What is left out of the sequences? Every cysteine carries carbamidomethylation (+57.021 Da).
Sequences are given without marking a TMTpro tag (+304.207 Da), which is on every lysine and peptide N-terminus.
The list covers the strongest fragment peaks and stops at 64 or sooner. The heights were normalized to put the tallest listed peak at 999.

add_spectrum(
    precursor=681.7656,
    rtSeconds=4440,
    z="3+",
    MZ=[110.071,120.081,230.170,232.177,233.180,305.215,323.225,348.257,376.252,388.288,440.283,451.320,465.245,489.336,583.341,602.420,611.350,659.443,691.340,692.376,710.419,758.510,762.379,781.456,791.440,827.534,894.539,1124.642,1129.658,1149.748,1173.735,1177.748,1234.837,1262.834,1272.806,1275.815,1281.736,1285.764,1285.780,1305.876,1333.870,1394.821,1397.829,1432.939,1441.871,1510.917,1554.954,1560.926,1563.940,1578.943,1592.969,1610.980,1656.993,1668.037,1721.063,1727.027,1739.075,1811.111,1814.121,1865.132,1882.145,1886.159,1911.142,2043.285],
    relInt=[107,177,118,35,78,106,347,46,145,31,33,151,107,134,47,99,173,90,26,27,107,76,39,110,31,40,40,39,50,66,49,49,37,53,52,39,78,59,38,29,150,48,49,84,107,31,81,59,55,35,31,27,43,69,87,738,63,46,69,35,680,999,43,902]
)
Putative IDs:
#1 IALRPGPLELVEK, doubtful
Matched peaks: 2043.29 [precursor], 451.32 [y1], 489.34 [b2], 1441.87 [y10], 305.22 [tag ion], 602.42 [b3], 1554.95 [y11], 1285.76 [y9], 1592.97 [b12]

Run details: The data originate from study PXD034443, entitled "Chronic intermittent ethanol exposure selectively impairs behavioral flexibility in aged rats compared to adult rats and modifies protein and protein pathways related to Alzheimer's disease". Derived from Rattus norvegicus. Recorded for this sample: material: hippocampus; time: aged (70 weeks old at start); tmt mix: ethanol gavage and water gavage rats; fraction: 1. enzyme=trypsin. Spectra were acquired on Q Exactive HF.